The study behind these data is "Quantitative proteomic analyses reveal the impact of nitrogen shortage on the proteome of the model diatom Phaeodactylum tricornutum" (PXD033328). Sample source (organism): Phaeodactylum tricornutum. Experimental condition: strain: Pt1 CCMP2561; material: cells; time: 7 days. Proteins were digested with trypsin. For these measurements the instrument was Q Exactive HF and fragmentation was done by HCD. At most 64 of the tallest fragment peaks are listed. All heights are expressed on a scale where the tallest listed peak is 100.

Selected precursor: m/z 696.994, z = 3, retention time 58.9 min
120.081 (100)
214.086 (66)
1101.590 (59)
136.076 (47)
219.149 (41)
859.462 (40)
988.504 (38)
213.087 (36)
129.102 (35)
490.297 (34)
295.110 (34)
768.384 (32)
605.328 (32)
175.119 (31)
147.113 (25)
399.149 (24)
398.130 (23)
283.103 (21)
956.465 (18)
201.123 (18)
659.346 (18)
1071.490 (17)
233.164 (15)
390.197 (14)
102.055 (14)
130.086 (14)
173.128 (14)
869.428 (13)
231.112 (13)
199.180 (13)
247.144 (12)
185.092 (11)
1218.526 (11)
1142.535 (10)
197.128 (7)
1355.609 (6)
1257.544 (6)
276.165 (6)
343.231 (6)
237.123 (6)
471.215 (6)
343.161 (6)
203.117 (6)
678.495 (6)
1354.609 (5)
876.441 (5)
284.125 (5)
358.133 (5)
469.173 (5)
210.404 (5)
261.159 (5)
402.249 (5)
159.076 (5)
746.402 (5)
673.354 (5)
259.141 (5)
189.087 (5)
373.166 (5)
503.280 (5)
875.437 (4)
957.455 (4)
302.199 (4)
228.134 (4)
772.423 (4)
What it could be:
- FVSGSGSLPDADSTYDTITR: 99%
Elemental formula: C89H137N23O35
Intensity explained: 41%
Cleavages seen: 12 of 19
From protein: NAD-dependent epimerase/dehydratase domain-containing protein (PTTT1_LOCUS55509, A0A8J9XAW4)
Protein positions: 163-182
Ion assignments: 120.081 -> imm(F), 136.076 -> imm(Y), 175.119 -> y1, 219.149 -> a2, 247.144 -> b2, 259.141 -> y2-NH3, 276.165 -> y2, 284.125 -> internal-PDA, 399.149 -> internal-PDAD, 490.297 -> y4, 605.328 -> y5, 768.384 -> y6, 869.428 -> y7, 956.465 -> y8, 1071.490 -> y9, 1142.535 -> y10, 1257.544 -> y11, 1354.609 -> y12, 1355.609 -> y12 M+1